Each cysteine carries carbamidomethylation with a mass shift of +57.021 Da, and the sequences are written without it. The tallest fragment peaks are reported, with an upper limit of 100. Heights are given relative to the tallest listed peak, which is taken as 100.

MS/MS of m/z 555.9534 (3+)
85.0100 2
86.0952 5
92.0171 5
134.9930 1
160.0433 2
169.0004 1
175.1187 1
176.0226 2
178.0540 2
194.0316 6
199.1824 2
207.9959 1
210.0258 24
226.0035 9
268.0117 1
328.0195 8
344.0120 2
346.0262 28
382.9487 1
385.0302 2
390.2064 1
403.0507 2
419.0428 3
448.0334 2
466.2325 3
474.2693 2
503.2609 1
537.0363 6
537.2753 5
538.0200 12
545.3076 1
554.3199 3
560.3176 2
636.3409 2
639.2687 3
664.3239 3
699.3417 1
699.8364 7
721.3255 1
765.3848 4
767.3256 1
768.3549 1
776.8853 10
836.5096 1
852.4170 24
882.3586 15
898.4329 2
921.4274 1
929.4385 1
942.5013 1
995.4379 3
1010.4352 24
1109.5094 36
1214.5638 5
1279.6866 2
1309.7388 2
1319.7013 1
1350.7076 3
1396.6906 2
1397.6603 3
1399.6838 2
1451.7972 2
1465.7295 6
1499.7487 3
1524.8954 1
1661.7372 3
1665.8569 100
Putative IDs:
#1 LSDACHEPLRQALR [very likely]
Modified residues: only the fixed ones; Elemental formula: C69H116N24O22S; Explained intensity: 30%; Cleavages seen: 5 of 13; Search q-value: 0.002; Organism: Pseudomonas fluorescens; Order not fixed by the main ion series: A4-C5, H6-L13
Fragment ions: 86.0952 Imm-L/I, 175.1187 y1, 560.3176 y9^2+, 776.8853 y13^2+, 836.5096 y7-17, 1350.7076 y11, 1465.7295 y12, 1665.8569 parent

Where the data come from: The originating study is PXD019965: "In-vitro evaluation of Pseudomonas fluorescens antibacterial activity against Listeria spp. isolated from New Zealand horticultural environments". Sampled organism(s): Pseudomonas fluorescens. Sample details: material: cells; medium: BHI broth; time: 24 h growth; extract: whole-cell lysate, tryptic digest. The digesting enzyme was trypsin. The instrument used was TripleTOF 6600.